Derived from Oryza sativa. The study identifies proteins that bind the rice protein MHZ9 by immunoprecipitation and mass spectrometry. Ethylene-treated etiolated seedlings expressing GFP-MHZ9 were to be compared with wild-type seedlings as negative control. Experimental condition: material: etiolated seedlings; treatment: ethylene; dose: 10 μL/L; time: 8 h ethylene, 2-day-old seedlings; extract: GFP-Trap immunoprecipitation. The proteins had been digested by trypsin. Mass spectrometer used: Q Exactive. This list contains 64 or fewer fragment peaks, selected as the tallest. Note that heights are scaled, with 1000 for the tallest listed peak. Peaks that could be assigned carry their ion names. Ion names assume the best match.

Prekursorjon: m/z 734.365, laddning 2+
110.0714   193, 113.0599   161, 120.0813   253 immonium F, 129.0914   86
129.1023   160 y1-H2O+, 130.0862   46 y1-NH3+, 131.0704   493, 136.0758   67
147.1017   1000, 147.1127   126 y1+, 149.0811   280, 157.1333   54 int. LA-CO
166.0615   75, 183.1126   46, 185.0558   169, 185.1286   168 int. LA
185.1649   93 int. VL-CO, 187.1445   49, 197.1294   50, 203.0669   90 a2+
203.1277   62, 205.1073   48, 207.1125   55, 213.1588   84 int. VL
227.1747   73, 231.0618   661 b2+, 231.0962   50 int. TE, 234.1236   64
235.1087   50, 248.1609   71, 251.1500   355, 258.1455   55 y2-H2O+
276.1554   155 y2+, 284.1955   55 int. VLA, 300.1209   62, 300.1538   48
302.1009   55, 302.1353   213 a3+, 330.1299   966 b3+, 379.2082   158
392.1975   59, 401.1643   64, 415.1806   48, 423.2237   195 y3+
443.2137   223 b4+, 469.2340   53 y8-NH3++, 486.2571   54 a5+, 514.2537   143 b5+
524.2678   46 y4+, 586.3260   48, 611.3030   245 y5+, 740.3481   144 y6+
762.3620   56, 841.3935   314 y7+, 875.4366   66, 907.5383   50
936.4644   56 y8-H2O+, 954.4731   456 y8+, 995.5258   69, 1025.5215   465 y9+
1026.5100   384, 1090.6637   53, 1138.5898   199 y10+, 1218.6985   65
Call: DDVLALTESTFEK
Estimated probability: 0.99
Modified residues: none; Formula: C64H102N14O25; Calculated monoisotopic mass: 1466.7141 Da; Matched intensity: 55%; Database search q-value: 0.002; Organism: Oryza sativa; Precursor neutral mass: 1466.715 Da; Peptide ends: one end was not made by the enzyme; Residues whose order the peaks leave open: none